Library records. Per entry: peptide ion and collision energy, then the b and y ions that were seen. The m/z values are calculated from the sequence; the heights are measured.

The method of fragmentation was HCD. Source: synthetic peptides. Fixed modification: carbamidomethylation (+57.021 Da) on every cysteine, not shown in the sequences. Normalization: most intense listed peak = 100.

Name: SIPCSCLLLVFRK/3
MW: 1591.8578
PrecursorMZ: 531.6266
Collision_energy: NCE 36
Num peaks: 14
147.113 39 y1
201.123 42 b2
275.179 6 y4²⁺
331.721 5 y5²⁺
450.282 50 y3
549.351 73 y4
648.352 16 y10²⁺
662.435 100 y5
696.878 52 y11²⁺
775.519 39 y6
888.603 16 y7
1048.634 15 y8
1135.666 50 y9
1295.696 24 y10

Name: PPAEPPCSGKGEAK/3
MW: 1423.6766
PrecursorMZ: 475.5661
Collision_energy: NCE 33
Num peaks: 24
147.113 14 y1
195.113 3 b2
218.150 30 y2
266.150 3 b3
338.685 5 y7²⁺
395.193 41 b4
404.214 11 y4
467.227 12 y9²⁺
492.245 34 b5
515.753 100 y10²⁺
532.309 4 y5
539.753 3 b11²⁺
580.274 7 y11²⁺
589.330 12 y6
604.274 9 b12²⁺
615.793 6 y12²⁺
639.793 3 b13²⁺
664.319 27 y13²⁺
676.362 25 y7
749.329 5 b7
836.393 12 y8
893.382 4 b9
933.446 13 y9
1030.499 27 y10

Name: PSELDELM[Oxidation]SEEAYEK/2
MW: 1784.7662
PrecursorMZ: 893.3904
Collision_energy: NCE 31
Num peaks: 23
147.113 29 y1
185.092 43 b2
276.155 30 y2
314.135 100 b3
427.219 43 b4
439.219 42 y3
510.256 48 y4
542.246 63 b5
639.298 31 y5
671.288 29 b6
768.341 14 y6
784.372 19 b7
855.373 48 y7
1002.408 42 y8
1115.493 39 y9
1147.482 7 b10
1244.535 33 y10
1276.525 7 b11
1347.562 8 b12
1359.562 51 y11
1472.646 27 y12
1601.689 16 y13
1688.721 11 y14

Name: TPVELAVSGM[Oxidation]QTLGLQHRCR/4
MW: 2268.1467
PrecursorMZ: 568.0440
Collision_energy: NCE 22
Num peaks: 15
199.108 5 b2
435.230 6 y6²⁺
463.741 43 y7²⁺
472.571 20 y11³⁺
491.578 27 y12³⁺
520.283 69 y8²⁺
520.589 62 y13³⁺
570.806 98 y9²⁺
611.340 50 b6
634.836 100 y10²⁺
708.353 22 y11²⁺
710.408 35 b7
736.864 37 y12²⁺
780.380 57 y13²⁺
854.462 10 b9

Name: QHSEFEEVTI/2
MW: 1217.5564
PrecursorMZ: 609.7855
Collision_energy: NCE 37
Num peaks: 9
132.102 46 y1
233.150 100 y2
266.125 24 b2
353.157 8 b3
482.199 11 b4
629.268 16 b5
758.310 23 b6
887.353 49 b7
986.421 9 b8

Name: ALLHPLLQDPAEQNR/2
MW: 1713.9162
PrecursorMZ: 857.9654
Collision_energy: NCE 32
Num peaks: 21
175.119 4 y1
185.128 8 b2
289.162 1 y2
298.213 2 b3
417.220 7 y3
435.271 39 b4
532.324 3 b5
546.263 2 y4
640.833 7 y11²⁺
645.408 5 b6
709.363 10 y12²⁺
714.353 88 y6
758.492 3 b7
765.905 3 y13²⁺
829.380 8 y7
957.438 12 y8
1001.578 11 b9
1070.522 10 y9
1183.607 8 y10
1280.659 100 y11
1417.718 5 y12

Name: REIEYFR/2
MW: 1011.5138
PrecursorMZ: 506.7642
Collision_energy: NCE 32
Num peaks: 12
175.119 100 y1
264.642 1 b4²⁺
286.151 13 b2
322.187 7 y2
399.235 10 b3
485.251 53 y3
528.278 87 b4
614.293 16 y4
691.341 80 b5
727.377 46 y5
838.409 50 b6
856.420 59 y6

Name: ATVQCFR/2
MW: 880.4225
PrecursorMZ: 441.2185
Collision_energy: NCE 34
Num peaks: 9
173.092 65 b2
175.119 25 y1
272.160 4 b3
305.642 5 y4²⁺
322.187 13 y2
355.176 4 y5²⁺
482.218 42 y3
610.277 100 y4
709.345 90 y5

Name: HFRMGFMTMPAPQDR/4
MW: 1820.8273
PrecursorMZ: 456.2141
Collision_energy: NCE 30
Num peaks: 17
175.119 19 y1
258.132 30 y4²⁺
285.135 2 b2
290.146 2 y2
336.823 2 b8³⁺
342.177 2 y6²⁺
388.687 8 b6²⁺
418.204 11 y3
454.207 15 b7²⁺
504.731 51 b8²⁺
515.257 100 y4
570.251 19 b9²⁺
586.294 7 y5
683.347 21 y6
776.366 3 b6
907.407 5 b7
1008.454 8 b8

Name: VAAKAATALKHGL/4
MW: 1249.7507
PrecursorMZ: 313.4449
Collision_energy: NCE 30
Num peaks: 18
132.102 14 y1
171.113 10 b2
189.123 14 y2
221.145 6 b5²⁺
284.184 10 y5²⁺
319.703 9 y6²⁺
326.182 100 y3
360.889 5 y11³⁺
370.227 12 y7²⁺
405.745 9 y8²⁺
441.264 15 y9²⁺
454.277 33 y4
505.311 9 y10²⁺
567.361 22 y5
638.398 19 y6
739.446 15 y7
810.483 9 y8
881.520 13 y9

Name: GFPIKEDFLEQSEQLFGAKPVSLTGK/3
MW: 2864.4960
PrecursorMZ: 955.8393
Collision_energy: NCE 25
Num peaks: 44
147.113 17 y1
204.134 51 y2
205.097 21 b2
302.150 79 b3
305.182 49 y3
415.234 42 b4
418.266 16 y4
479.290 18 y10²⁺
505.298 29 y5
543.329 10 b5
552.824 39 y11²⁺
609.366 19 y12²⁺
652.830 4 b11²⁺
672.372 29 b6
673.396 36 y13²⁺
701.419 100 y7
737.917 10 y14²⁺
760.867 5 b13²⁺
781.433 19 y15²⁺
787.398 21 b7
824.896 19 b14²⁺
829.514 31 y8
845.462 24 y16²⁺
881.438 27 b15²⁺
900.551 27 y9
909.983 33 y17²⁺
934.467 25 b8
966.525 22 y18²⁺
1040.060 20 y19²⁺
1047.551 18 b9
1097.573 33 y20²⁺
1104.641 62 y11
1162.094 48 y21²⁺
1176.594 13 b10
1217.725 17 y12
1226.142 33 y22²⁺
1282.684 15 y23²⁺
1304.652 11 b11
1331.210 12 y24²⁺
1331.692 54 b24²⁺
1345.784 9 y13
1391.684 7 b12
1520.727 10 b13
1761.869 8 b15